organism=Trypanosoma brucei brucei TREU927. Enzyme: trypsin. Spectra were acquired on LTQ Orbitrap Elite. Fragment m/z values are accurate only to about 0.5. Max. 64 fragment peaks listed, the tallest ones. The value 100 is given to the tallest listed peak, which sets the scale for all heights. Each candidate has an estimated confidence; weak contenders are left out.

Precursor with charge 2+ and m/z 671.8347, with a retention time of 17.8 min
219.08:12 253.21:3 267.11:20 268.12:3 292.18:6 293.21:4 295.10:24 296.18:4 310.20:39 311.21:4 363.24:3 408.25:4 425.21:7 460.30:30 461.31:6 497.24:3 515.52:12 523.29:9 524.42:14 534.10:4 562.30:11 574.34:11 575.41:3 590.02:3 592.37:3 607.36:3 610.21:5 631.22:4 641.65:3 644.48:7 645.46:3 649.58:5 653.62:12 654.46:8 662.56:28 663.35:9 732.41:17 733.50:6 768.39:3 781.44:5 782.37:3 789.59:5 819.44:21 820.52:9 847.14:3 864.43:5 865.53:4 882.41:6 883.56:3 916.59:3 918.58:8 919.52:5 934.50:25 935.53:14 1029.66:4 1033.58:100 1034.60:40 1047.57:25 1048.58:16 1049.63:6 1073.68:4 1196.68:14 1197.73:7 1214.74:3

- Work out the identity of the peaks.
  {"253.21": "b2-NH3", "292.18": "y2-H2O", "310.20": "y2", "408.25": "y3-NH3", "425.21": "y3", "562.30": "b4", "781.44": "y6", "782.37": "y6 iso1", "789.59": "b6", "918.58": "b7", "919.52": "b7 iso1", "1033.58": "b8", "1034.60": "b8 iso1", "1073.68": "y8", "1196.68": "b9", "1197.73": "b9 iso1"}

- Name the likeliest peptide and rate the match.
    LRYEINEDYK 99%

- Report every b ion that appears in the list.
  b4, b6, b7, b8 and b9.

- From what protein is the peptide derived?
  Uncharacterized protein (Tb09.211.2430, Q38DR3), residues 253 to 262.